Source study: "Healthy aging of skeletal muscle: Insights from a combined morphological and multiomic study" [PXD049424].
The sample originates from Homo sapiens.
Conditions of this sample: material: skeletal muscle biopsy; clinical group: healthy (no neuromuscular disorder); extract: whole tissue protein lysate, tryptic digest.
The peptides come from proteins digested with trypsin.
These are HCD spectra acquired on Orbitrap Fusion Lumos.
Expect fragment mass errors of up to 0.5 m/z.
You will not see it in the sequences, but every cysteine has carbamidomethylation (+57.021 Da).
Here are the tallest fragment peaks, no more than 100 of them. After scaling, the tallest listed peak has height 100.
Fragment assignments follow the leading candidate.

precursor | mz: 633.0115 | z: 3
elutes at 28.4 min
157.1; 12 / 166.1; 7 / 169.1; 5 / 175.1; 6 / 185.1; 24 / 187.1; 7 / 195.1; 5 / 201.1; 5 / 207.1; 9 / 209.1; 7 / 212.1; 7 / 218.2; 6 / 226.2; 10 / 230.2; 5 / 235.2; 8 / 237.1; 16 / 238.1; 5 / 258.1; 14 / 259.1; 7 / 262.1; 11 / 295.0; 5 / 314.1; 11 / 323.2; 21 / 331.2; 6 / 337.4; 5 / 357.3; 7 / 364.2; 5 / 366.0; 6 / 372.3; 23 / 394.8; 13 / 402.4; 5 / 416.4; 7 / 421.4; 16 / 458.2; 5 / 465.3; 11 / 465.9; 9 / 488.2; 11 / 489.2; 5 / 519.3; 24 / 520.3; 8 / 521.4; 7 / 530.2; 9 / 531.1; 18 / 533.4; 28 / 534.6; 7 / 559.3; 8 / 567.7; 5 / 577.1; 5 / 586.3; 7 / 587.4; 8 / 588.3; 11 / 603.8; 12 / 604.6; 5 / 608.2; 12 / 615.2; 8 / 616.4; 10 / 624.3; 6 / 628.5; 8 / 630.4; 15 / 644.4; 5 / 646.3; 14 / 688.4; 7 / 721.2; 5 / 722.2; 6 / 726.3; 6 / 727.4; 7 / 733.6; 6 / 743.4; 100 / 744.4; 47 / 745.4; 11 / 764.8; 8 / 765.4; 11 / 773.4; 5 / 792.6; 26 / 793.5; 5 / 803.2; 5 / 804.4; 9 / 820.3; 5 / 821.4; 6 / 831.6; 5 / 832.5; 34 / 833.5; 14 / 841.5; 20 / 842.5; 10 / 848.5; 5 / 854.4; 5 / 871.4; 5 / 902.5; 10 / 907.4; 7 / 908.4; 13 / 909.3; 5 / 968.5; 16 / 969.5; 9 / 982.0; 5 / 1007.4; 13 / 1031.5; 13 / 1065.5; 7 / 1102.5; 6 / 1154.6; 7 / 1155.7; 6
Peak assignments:
157.1,y1-H2O+ or a2+
175.1,y1+
185.1,b2+
262.1,y2+
314.1,b3+
372.3,y7++
465.3,b9++
488.2,y4+
533.4,y10++
559.3,y5+
646.3,y6+
726.3,y7-NH3+
743.4,y7+
744.4,y7+ iso1
792.6,y15++
832.5,b8+
833.5,b8+ iso1
854.4,y8-NH3+
871.4,y8+
968.5,y9+
969.5,y9+ iso1
1065.5,y10+
1154.6,b11+
1155.7,b11+ iso1
Match: LAEPPKPVPPQPSAPESR (confidence 99%)
Theoretical neutral mass: 1896.0105 Da
Intensity explained: 41%
Backbone bonds with an ion: 11 of 17
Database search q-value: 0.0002
From protein: Obscurin (OBSCN, Q5VST9)
Location: 4616-4633
Observed mass: 1896.013 Da
Stretches of unproven order: L1-A2, P4-V8, P15-E16